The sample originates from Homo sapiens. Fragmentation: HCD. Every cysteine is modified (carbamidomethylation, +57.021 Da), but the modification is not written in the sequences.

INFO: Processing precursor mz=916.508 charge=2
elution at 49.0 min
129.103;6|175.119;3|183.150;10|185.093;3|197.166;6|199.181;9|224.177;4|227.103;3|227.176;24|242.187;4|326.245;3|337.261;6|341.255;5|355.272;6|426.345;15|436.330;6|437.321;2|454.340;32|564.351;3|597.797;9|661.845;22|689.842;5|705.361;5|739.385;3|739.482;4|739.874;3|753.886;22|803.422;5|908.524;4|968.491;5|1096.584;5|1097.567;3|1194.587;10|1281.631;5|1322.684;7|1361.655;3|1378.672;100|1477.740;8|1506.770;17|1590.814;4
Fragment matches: 175.119: y1 +R | 564.351: y4 +IYL | 968.491: y8 | 1194.587: y10 +PE | 597.797: y10^2 | 1378.672: y12 +PS | 689.842: y12^2 | 1477.740: y13 +V | 1590.814: y14 +L | 242.187: b2 +KL | 355.272: b3 +L | 454.340: b4 +V | 1361.655: y12-17 | 224.177: b2-18 | 337.261: b3-18 | 436.330: b4-18 | 426.345: a4 | 185.093: int PS | 199.181: int LL-28 | 227.103: int PE | 227.176: int LL | 326.245: int LLV
Peptide candidates:
- KLLVPSPEGMSEIYLR (prob. 0.99)
Modifications: none; Chemical formula: C83H138N20O24S; Explained intensity: 66%; Order taken from the database: K1-L2, P5-S6, P7-E8, G9-E12, I13-L15